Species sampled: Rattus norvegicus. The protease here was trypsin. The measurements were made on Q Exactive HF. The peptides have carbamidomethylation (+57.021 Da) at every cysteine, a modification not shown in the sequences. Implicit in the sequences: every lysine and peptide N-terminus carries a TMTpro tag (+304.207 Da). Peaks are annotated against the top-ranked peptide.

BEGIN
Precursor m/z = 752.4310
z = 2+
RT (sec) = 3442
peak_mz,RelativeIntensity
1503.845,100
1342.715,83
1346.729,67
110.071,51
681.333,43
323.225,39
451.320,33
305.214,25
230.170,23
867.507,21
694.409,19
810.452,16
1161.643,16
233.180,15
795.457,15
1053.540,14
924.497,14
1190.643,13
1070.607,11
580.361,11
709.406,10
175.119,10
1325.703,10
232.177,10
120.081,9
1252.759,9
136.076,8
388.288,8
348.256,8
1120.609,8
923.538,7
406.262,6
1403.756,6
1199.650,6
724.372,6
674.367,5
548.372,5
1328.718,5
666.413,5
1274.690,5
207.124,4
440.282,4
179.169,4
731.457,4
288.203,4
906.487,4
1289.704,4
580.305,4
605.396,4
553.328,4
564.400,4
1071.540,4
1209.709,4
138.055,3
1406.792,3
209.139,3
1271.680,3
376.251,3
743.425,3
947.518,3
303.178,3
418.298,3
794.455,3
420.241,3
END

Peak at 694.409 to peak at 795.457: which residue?
The residue matching the gap of 101.048 is threonine (T), residue mass 101.048.

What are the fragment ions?
120.081 = F immonium, 305.214 = whole tag, 406.262 = a1, 451.320 = y1, 553.328 = a2, 580.361 = y2, 666.413 = a3, 694.409 = b3, 709.406 = y3, 743.425 = prec-18^2+, 795.457 = b4, 810.452 = y4, 906.487 = b5-18, 923.538 = y5, 924.497 = b5, 1053.540 = b6, 1070.607 = y6, 1503.845 = prec

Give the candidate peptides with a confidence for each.
EFLTEEK
Confidence in the match: 0.99

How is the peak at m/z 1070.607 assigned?
Identity of m/z 1070.607: y6 - the last 6 residues (FLTEEK), charge 1+.